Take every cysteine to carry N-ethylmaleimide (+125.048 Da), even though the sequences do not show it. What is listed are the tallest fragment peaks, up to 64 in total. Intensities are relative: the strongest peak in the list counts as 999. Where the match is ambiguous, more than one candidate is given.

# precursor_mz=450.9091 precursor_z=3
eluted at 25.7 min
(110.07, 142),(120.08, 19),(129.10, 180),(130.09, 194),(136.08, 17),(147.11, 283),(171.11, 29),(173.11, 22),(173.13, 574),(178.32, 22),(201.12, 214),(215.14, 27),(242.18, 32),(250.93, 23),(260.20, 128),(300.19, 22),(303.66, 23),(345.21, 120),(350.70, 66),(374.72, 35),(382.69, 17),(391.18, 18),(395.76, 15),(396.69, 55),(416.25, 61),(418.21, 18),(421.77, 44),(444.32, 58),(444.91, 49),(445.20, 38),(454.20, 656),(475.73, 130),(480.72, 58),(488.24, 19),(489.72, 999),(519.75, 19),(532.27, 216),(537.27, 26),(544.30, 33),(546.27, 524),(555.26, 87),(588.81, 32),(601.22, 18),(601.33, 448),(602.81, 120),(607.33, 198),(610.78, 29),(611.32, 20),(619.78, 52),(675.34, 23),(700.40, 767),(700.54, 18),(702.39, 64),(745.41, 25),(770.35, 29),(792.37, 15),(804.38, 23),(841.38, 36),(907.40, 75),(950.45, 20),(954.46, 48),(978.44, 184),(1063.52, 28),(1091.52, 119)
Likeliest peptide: HGRGPTGEDALLK (0.99)
Chemical formula: C57H95N19O19
Bonds covered: 7 of 12
Measured neutral mass: 1349.705 Da
Order not shown by the fragments: G2-T6, G7-E8
Ions assigned: immonium H (110.07); y1-H2O+ (129.10); y1-NH3+ (130.09); y1+ (147.11); y2-H2O+ (242.18); y2+ (260.20); b6++ (303.66); b4-NH3+ (391.18); b8++ (396.69); y4+ (444.32); parent-H2O+++ (444.91); b9-H2O++ (445.20); b9++ (454.20); b10-H2O++ (480.72); b5-NH3+ (488.24); b10++ (489.72); b11++ (546.27); b12++ (602.81); y12++ (607.33); y7+ (745.41); b8+ (792.37); b9+ (907.40); b10+ (978.44); b11+ (1091.52)

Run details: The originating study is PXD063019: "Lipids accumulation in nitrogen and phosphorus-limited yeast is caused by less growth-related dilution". The study's record names Yarrowia lipolytica and Rhodotorula toruloides. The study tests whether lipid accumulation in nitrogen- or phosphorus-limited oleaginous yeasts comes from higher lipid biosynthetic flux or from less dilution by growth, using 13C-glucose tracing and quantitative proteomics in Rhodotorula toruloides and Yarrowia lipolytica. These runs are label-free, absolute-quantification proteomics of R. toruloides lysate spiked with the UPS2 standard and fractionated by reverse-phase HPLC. Sample conditions: strain: IFO0880; material: cells; method: label-free data-dependent acquisition, Orbitrap Fusion Lumos. The digest was prepared with trypsin. The spectra were recorded with HCD fragmentation.